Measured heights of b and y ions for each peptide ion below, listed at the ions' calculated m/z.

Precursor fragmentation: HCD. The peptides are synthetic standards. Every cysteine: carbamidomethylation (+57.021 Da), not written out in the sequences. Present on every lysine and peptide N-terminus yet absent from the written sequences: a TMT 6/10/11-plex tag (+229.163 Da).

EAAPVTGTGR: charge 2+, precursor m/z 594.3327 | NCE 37
175.119 / 240 <y1>,
232.140 / 40 <y2>,
333.188 / 30 <y3>,
359.213 / 450 <b1>,
390.210 / 90 <y4>,
430.250 / 480 <b2>,
491.257 / 100 <y5>,
501.287 / 1000 <b3>,
590.326 / 30 <y6>,
598.340 / 150 <b4>,
687.378 / 540 <y7>,
697.408 / 440 <b5>,
758.416 / 260 <y8>,
798.456 / 150 <b6>,
829.453 / 580 <y9>,
855.477 / 120 <b7>,
956.525 / 60 <b8>,
1013.547 / 120 <b9>

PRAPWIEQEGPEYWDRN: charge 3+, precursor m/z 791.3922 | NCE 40
133.061 / 40 <y1>,
242.166 / 310 <b2^2>,
277.684 / 70 <b3^2>,
289.162 / 790 <y2>,
326.211 / 210 <b4^2>,
404.189 / 140 <y3>,
419.250 / 760 <b5^2>,
475.792 / 370 <b6^2>,
483.324 / 180 <b2>,
540.314 / 1000 <b7^2>,
554.361 / 110 <b3>,
604.343 / 520 <b8^2>,
651.414 / 50 <b4>,
668.864 / 270 <b9^2>,
697.375 / 230 <b10^2>,
753.331 / 430 <y5>,
837.493 / 550 <b5>,
882.374 / 130 <y6>,
950.577 / 170 <b6>,
979.427 / 200 <y7>,
1036.448 / 420 <y8>,
1079.620 / 300 <b7>,
1165.491 / 120 <y9>,
1207.678 / 40 <b8>,
1293.549 / 50 <y10>,
1393.743 / 40 <b10>,
1422.592 / 30 <y11>

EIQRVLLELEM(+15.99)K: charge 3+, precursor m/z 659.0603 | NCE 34
359.213 / 348 <b1>,
376.276 / 435 <y1>,
378.732 / 478 <b4^2>,
428.266 / 87 <b5^2>,
472.297 / 261 <b2>,
484.808 / 261 <b6^2>,
523.311 / 174 <y2>,
541.350 / 261 <b7^2>,
600.355 / 174 <b3>,
605.871 / 1000 <b8^2>,
652.354 / 174 <y3>,
662.414 / 478 <b9^2>,
726.935 / 652 <b10^2>,
756.457 / 87 <b4>,
765.438 / 130 <y4>,
808.984 / 87 <y11^2>,
855.525 / 43 <b5>,
894.480 / 130 <y5>,
968.609 / 87 <b6>,
1007.564 / 43 <y6>,
1081.693 / 87 <b7>,
1210.736 / 217 <b8>,
1323.820 / 87 <b9>,
1452.862 / 130 <b10>,
1599.898 / 130 <b11>